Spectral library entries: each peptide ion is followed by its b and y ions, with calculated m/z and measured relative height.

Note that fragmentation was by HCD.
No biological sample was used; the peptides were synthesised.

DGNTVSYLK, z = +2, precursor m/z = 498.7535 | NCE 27
BEGIN PEAKS
> 147.113|48 (y1)
> 173.056|27 (b2)
> 260.197|20 (y2)
> 287.099|23 (b3)
> 388.146|16 (b4)
> 412.729|3 (y7²⁺)
> 423.260|18 (y3)
> 487.215|2 (b5)
> 510.292|100 (y4)
> 609.361|79 (y5)
> 710.408|60 (y6)
> 824.451|26 (y7)
> 881.473|15 (y8)
END PEAKS

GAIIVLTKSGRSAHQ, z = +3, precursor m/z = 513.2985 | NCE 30
BEGIN PEAKS
> 129.066|5 (b2)
> 147.076|23 (y1)
> 242.150|36 (b3)
> 284.135|4 (y2)
> 355.234|11 (b4)
> 371.683|2 (y7²⁺)
> 435.731|8 (y8²⁺)
> 454.302|5 (b5)
> 486.254|26 (y9²⁺)
> 542.797|54 (y10²⁺)
> 592.331|100 (y11²⁺)
> 648.873|83 (y12²⁺)
> 655.327|3 (y6)
> 696.410|6 (b14²⁺)
> 705.415|16 (y13²⁺)
> 742.359|12 (y7)
> 870.454|5 (y8)
> 971.502|6 (y9)
> 1084.586|3 (y10)
END PEAKS

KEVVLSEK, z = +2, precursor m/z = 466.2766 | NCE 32
BEGIN PEAKS
> 147.113|48 (y1)
> 258.145|29 (b2)
> 276.155|21 (y2)
> 357.213|14 (b3)
> 363.187|64 (y3)
> 456.282|8 (b4)
> 476.271|49 (y4)
> 575.340|52 (y5)
> 674.408|93 (y6)
> 785.440|19 (b7)
> 803.451|100 (y7)
END PEAKS

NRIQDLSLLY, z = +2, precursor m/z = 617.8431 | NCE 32
BEGIN PEAKS
> 182.081|30 (y1)
> 271.151|2 (b2)
> 295.165|25 (y2)
> 314.164|1 (b5²⁺)
> 370.706|2 (b6²⁺)
> 384.235|1 (b3)
> 414.222|7 (b7²⁺)
> 470.764|2 (b8²⁺)
> 512.294|6 (b4)
> 627.321|20 (b5)
> 740.405|10 (b6)
> 827.437|46 (b7)
> 940.521|100 (b8)
> 1053.605|19 (b9)
END PEAKS

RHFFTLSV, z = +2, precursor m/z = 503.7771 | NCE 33
BEGIN PEAKS
> 118.086|32 (y1)
> 205.118|96 (y2)
> 294.167|19 (b2)
> 294.656|23 (b4²⁺)
> 318.202|3 (y3)
> 345.180|33 (b5²⁺)
> 401.722|5 (b6²⁺)
> 441.236|34 (b3)
> 445.238|9 (b7²⁺)
> 588.304|41 (b4)
> 689.352|100 (b5)
> 802.436|54 (b6)
> 889.468|17 (b7)
END PEAKS